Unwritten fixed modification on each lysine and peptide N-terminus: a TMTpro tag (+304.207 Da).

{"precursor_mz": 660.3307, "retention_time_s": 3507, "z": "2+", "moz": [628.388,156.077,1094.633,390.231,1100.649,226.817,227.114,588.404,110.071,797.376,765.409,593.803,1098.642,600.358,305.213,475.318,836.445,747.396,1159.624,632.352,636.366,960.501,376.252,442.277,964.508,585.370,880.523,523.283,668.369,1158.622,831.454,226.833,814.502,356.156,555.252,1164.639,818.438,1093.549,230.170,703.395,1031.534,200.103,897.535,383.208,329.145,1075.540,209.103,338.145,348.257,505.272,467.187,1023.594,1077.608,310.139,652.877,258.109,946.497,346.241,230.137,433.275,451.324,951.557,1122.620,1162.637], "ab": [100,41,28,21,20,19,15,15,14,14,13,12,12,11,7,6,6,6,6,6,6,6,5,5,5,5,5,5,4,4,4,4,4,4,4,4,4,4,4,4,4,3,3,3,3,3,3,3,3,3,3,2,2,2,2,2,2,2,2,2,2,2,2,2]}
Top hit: W(diox)LEAQEAH
Probability: 90%
Calculated mass: 1318.6478 Da; Precursor mass error: -0.7 ppm; Matched intensity: 31%; Source protein: Thioredoxin reductase (trxB, Q6MQT7); Residues: 307-314; Organism: Bdellovibrio bacteriovorus; Order not shown by the fragments: none
Fragment annotation: [(110.071, "H immonium"), (156.077, "y1"), (209.103, "y2-H2O"), (227.114, "y2"), (305.213, "intact tag"), (329.145, "int EAQ"), (338.145, "y3-H2O"), (356.156, "y3"), (467.187, "y4-NH3"), (523.283, "b1"), (555.252, "y5"), (636.366, "b2"), (747.396, "b3-H2O"), (765.409, "b3"), (797.376, "y7"), (818.438, "b4-H2O"), (836.445, "b4"), (946.497, "b5-H2O"), (964.508, "b5"), (1075.540, "b6-H2O"), (1093.549, "b6")]

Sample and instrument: Protease used: trypsin. Instrument for these spectra: Orbitrap Fusion Lumos.